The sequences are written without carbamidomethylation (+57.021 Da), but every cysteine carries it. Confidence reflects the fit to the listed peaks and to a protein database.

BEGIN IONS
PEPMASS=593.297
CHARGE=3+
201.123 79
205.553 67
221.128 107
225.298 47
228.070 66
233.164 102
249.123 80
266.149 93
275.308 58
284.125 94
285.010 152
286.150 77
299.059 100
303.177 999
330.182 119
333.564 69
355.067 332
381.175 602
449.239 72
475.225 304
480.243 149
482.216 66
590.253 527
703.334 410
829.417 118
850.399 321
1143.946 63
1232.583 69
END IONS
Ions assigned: 201.123: int TV; 221.128: a2; 249.123: b2; 266.149: int PPA; 284.125: int PAD; 286.150: y2-17; 303.177: y2; 330.182: b3-18; 381.175: int PPAD; 449.239: b4; 475.225: y4; 480.243: int PPADV; 590.253: y5; 703.334: y6; 829.417: b8; 850.399: y7; 1232.583: y11
Ranked matches:
1. FTVTPPADVFIDGDQR | 0.99
Formula: C80H120N20O26 | Intensity explained: 79% | Bonds covered: 9 of 15

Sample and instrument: Organisms in this study: Synechococcus sp. and Picosynechococcus sp. PCC 7002. APEX2 proximity labelling was used to map the thylakoid lumen proteome of the cyanobacterium Synechococcus sp. PCC 7002. Biotinylated proteins from cells expressing lumen-targeted PsbU-APEX2 were compared with those from cells expressing cytoplasmic GFP-APEX2 (two independent samples each) by label-free proteomics. Sample conditions: strain: PCC 7002; material: cells; medium: A+ medium, 37 °C, continuous light; treatment: biotin-phenol 2.5 mM 30 min then H2O2 10 mM 1 min (APEX2 labelling); extract: streptavidin enrichment of biotinylated proteins, on-bead trypsin digest. The proteins had been digested by trypsin. Data acquired on Q Exactive HF-X. These are deconvoluted peaks, so an ion of higher charge, the precursor included, can appear at its 1+ m/z.